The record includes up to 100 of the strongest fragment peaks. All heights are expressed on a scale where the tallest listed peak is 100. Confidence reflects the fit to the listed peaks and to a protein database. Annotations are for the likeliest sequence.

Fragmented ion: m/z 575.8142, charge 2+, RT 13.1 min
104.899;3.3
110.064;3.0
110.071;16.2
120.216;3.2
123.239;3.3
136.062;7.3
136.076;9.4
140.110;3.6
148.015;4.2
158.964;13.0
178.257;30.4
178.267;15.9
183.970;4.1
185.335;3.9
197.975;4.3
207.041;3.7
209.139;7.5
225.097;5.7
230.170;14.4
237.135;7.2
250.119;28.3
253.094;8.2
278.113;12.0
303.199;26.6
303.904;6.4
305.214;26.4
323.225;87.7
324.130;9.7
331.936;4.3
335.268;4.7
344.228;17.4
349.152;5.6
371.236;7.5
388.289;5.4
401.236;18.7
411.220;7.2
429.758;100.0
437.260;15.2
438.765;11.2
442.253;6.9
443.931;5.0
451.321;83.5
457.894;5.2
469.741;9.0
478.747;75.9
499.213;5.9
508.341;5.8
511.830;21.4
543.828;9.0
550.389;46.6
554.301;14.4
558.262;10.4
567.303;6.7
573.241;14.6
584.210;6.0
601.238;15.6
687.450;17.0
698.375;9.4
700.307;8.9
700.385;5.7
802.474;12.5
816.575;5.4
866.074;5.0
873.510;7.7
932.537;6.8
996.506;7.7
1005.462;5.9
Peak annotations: 451.321 [y1]; 550.389 [y2]; 250.119 [a2]; 305.214 [intact tag]; 687.450 [y3]; 110.071 [imm. H]; 601.238 [b5]; 437.260 [y5^2+]; 573.241 [a5]; 802.474 [y4]; 278.113 [b2]; 324.130 [int. ADH]; 136.076 [imm. Y]; 700.307 [b6]; 873.510 [y5]; 567.303 [p-NH3^2+]; 584.210 [b5-NH3]; 349.152 [b3]
Top hit: NYADHVK[+304.2071] (98%)
Modified residues: a TMTpro tag on K7
Formula: C45[13C]7H80N12[15N]2O15
Calculated monoisotopic mass: 1149.6103 Da
Precursor error: +3.1 ppm
Intensity explained: 34%
Bond coverage: 5 of 6
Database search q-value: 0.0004
From protein: Oxaloacetate tautomerase FAHD1, mitochondrial (Fahd1, Q8R0F8)
Taxon: Mus musculus
Precursor neutral mass: 1149.614 Da
Order taken from the database: N1-Y2

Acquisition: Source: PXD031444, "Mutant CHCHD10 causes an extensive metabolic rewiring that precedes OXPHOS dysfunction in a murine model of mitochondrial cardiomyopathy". Sample organism: Mus musculus. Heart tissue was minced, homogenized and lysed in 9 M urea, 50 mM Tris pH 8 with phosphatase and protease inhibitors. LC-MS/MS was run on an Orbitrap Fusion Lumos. Experimental condition: material: heart. Enzyme used for proteolysis: trypsin. Spectra were recorded on Orbitrap Fusion Lumos using HCD fragmentation.